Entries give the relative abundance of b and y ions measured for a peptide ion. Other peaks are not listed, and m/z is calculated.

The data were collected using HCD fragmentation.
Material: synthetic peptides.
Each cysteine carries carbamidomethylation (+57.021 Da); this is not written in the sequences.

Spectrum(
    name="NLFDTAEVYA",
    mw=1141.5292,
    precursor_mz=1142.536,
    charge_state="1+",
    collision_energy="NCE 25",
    peaks=[(228.134, 13, "b2"), (253.118, 3, "y2"), (352.187, 2, "y3"), (375.203, 17, "b3"), (481.229, 3, "y4"), (490.230, 19, "b4"), (591.277, 27, "b5"), (662.314, 37, "b6"), (791.357, 100, "b7"), (890.425, 100, "b8"), (1053.489, 28, "b9")]
)

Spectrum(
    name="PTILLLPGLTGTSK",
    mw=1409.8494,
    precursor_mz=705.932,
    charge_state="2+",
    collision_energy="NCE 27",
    peaks=[(147.113, 1, "y1"), (199.108, 12, "b2"), (234.145, 1, "y2"), (312.192, 21, "b3"), (335.193, 1, "y3"), (380.714, 1, "y8^2"), (392.214, 2, "y4"), (425.276, 29, "b4"), (493.262, 3, "y5"), (538.360, 29, "b5"), (606.346, 1, "y6"), (606.882, 1, "y12^2"), (651.444, 21, "b6"), (657.406, 1, "y13^2"), (663.367, 3, "y7"), (748.497, 1, "b7"), (760.420, 100, "y8"), (805.518, 1, "b8"), (873.504, 41, "y9"), (918.602, 1, "b9"), (986.588, 31, "y10"), (1019.650, 1, "b10"), (1099.672, 20, "y11"), (1212.756, 10, "y12"), (1313.804, 3, "y13")]
)

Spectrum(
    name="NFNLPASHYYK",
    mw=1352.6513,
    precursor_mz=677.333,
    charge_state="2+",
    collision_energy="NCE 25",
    peaks=[(147.113, 3, "y1"), (262.119, 45, "b2"), (310.176, 4, "y2"), (376.162, 36, "b3"), (433.214, 4, "y7^2"), (473.239, 2, "y3"), (489.246, 19, "b4"), (489.756, 1, "y8^2"), (522.749, 1, "b9^2"), (546.777, 5, "y9^2"), (586.298, 1, "b5"), (610.298, 3, "y4"), (620.311, 8, "y10^2"), (657.336, 1, "b6"), (697.330, 4, "y5"), (744.367, 1, "b7"), (768.367, 3, "y6"), (865.420, 100, "y7"), (881.426, 1, "b8"), (978.504, 15, "y8"), (1044.490, 2, "b9"), (1092.547, 27, "y9"), (1207.553, 2, "b10")]
)

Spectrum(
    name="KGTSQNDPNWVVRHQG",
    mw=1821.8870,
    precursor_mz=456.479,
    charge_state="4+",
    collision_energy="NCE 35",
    peaks=[(186.124, 15, "b2"), (204.098, 14, "y2"), (287.171, 13, "b3"), (298.667, 2, "y5^2"), (308.656, 3, "b6^2"), (341.157, 7, "y3"), (348.201, 6, "y6^2"), (364.861, 20, "y9^3"), (366.170, 8, "b7^2"), (374.203, 20, "b4"), (403.204, 2, "y10^3"), (441.241, 18, "y7^2"), (497.258, 29, "y4"), (498.262, 36, "y8^2"), (502.262, 26, "b5"), (546.789, 100, "y9^2"), (596.326, 48, "y5"), (604.302, 10, "y10^2"), (616.305, 16, "b6"), (661.323, 8, "y11^2"), (695.395, 38, "y6"), (731.332, 7, "b7"), (881.474, 28, "y7"), (995.517, 11, "y8")]
)